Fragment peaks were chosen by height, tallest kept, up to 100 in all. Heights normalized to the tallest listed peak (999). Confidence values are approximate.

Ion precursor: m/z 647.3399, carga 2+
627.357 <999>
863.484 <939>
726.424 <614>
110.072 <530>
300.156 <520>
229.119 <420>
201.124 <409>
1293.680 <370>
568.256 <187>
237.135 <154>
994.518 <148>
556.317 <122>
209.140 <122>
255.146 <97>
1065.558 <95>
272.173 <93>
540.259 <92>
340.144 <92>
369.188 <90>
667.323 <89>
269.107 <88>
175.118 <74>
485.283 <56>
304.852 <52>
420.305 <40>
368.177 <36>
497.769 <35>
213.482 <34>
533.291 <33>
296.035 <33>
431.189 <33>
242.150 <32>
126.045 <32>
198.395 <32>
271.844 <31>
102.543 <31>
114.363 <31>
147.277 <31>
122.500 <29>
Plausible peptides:
* DIAMHVAAVNPR: 99%
PTMs: none
Explained intensity: 95%
Bonds covered: 9 of 11
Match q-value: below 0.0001
Source protein: Elongation factor Ts (tsf, P80700)
Position in protein: 179-190
Taxon: Bacillus subtilis
Residues whose order the peaks leave open: D1-I2, V9-N10
Assignments: immonium H = 110.072, y1 = 175.118, a2 = 201.124, int. HV-CO = 209.140, b2 = 229.119, int. HV = 237.135, int. VAA = 242.150, y2-NH3 = 255.146, int. MH = 269.107, y2 = 272.173, b3 = 300.156, int. AMH = 340.144, int. MHV = 368.177, y3-NH3 = 369.188, b4 = 431.189, y4 = 485.283, y9++ = 497.769, y10++ = 533.291, a5 = 540.259, y5 = 556.317, b5 = 568.256, y6 = 627.357, b6 = 667.323, y7 = 726.424, y8 = 863.484, y9 = 994.518, y10 = 1065.558, precursor = 1293.680

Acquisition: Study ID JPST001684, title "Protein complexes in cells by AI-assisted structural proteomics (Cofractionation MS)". In terms of species, the sample is from Bacillus subtilis subsp. subtilis str. 168. Enzyme used for proteolysis: trypsin. The mass spectrometer was Q Exactive.